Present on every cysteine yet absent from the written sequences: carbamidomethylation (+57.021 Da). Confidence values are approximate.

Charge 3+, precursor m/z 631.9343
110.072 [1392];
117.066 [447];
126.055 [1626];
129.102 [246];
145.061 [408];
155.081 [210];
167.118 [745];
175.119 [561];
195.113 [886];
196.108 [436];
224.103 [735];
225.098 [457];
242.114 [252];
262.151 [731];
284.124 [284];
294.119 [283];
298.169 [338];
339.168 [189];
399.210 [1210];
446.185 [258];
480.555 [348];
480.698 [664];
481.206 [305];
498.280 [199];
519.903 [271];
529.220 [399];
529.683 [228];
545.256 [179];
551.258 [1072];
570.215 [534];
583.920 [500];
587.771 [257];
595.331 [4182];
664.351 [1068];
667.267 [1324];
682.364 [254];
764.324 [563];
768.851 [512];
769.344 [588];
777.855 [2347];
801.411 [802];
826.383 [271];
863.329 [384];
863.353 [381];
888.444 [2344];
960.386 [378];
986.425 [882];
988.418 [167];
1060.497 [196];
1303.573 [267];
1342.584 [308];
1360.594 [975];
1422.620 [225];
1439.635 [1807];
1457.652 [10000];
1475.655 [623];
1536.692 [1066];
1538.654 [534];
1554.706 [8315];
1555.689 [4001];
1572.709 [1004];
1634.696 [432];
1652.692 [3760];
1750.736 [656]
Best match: GSPPPGENGDSHS[Phospho]PVHSR (tentative) / GSPPPGENGDS[Phospho]HSPVHSR (speculative)
Observed mass: 1892.781 Da
Peaks accounted for, taking the likeliest candidate: 1457.652: y14-98 | 1554.706: y15-98 | 595.331: y5 | 1652.692: y15 | 777.855: y15-98(2+) | 888.444: y8-98 | 110.072: immonium H | 399.210: y3 | 664.351: y6-98 | 1360.594: y13-98 | 195.113: internal-PP | 986.425: y8 | 801.411: y7-98 | 167.118: internal-PP-28 | 224.103: b3-18 | 262.151: y2 | 175.119: y1 | 570.215: internal-PGENGD | 583.920: y16(3+) | 225.098: internal-SH | 117.066: a2 | 145.061: b2 | 298.169: y5(2+) | 284.124: internal-PGE | 826.383: y16-98(2+) | 1303.573: y12-98 | 587.771: y11-98(2+) | 242.114: b3 | 155.081: internal-PG | 498.280: y4 | 1060.497: y10-98 | 339.168: b4

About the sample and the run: The study's record names Spodoptera frugiperda and Trichoplusia ni. Sample conditions: strain: Sf21; material: cells; extract: tryptic peptides, high pH reversed-phase prefractionated; method: MaxQuant Andromeda peak list, HCD FTMS. enzyme=trypsin. Fragments with a clear isotope pattern were recalculated as singly charged ions.